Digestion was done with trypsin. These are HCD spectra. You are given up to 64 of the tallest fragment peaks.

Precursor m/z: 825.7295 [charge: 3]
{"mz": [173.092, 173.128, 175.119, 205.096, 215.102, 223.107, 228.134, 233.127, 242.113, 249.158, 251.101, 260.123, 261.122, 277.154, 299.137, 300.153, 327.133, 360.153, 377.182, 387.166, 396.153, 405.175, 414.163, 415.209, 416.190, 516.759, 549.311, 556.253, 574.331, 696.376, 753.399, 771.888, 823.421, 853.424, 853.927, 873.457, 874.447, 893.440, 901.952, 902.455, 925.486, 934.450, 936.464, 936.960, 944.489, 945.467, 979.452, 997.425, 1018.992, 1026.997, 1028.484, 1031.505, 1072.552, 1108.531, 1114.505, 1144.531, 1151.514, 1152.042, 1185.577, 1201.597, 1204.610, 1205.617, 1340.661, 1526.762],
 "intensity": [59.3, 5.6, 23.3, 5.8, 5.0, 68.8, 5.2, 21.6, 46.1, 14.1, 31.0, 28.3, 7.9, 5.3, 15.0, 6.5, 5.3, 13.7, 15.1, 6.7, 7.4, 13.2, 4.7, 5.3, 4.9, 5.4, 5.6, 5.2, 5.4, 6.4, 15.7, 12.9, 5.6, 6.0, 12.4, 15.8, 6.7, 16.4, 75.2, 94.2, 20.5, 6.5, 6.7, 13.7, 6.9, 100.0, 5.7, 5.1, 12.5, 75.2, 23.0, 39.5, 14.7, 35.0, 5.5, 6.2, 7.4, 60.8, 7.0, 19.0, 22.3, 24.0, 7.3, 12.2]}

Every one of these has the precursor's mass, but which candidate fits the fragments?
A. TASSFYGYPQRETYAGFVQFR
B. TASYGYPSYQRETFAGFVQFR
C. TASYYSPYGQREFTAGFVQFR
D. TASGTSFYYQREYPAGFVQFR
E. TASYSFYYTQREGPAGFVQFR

Best fit: C

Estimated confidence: very strong
Peak labels: 173.092 is b2; 175.119 is y1; 205.096 is internal GF; 223.107 is internal SY-CO; 228.134 is internal VQ; 233.127 is internal PY-CO; 242.113 is b3-H2O; 251.101 is internal SY; 260.123 is b3; 261.122 is internal PY; 299.137 is internal YY-CO; 327.133 is internal YY; 377.182 is internal FTAG; 396.153 is internal SYY-H2O; 405.175 is b4-H2O; 414.163 is internal SYY; 549.311 is y4; 696.376 is y5; 753.399 is y6; 771.888 is y13^2; 853.424 is y14^2; 893.440 is y15-NH3^2; 901.952 is y15^2; 902.455 is y15^2 isotope; 925.486 is y8; 936.464 is y16-H2O^2; 936.960 is y16-NH3^2; 945.467 is y16^2; 1026.997 is y17^2; 1072.552 is y9; 1108.531 is y18^2; 1152.042 is y19^2; 1201.597 is y10; 1340.661 is y11-NH3